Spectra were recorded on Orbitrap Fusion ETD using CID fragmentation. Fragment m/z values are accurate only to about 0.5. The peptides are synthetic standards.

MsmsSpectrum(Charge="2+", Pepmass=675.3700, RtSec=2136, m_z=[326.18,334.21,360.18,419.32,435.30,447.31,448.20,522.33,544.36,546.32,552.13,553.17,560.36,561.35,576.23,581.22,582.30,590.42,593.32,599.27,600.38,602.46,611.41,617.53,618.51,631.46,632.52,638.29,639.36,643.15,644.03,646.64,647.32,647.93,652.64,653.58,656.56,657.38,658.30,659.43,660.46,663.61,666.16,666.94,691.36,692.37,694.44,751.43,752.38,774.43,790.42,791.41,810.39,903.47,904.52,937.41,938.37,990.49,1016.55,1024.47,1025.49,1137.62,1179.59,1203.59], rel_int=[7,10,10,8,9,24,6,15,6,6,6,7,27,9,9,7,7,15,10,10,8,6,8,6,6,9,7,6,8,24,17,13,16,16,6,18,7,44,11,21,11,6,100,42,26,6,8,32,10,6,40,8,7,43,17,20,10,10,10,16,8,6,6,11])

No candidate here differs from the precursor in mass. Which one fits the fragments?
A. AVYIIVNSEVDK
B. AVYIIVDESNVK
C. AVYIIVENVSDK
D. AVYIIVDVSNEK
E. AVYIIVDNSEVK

The answer is B, AVYIIVDESNVK. b and y ions matched in the spectrum: 12 for A, 16 for B, 13 for C, 14 for D and 14 for E.

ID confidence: 0.99
What each peak is: b(3) 334.21, y(3) 360.18, a(4) 419.32, y(4) or b(4) 447.31, b(5) 560.36, b(5) iso1 561.35, y(5) 576.23, y(10)²⁺ 590.42, b(6) 659.43, b(6) iso1 660.46, prec-H2O²⁺ 666.16, y(6) 691.36, y(6) iso1 692.37, b(7) 774.43, y(7) 790.42, y(7) iso1 791.41, y(8) 903.47, y(8) iso1 904.52, b(9) 990.49, y(9) 1016.55, y(10) 1179.59, b(11) 1203.59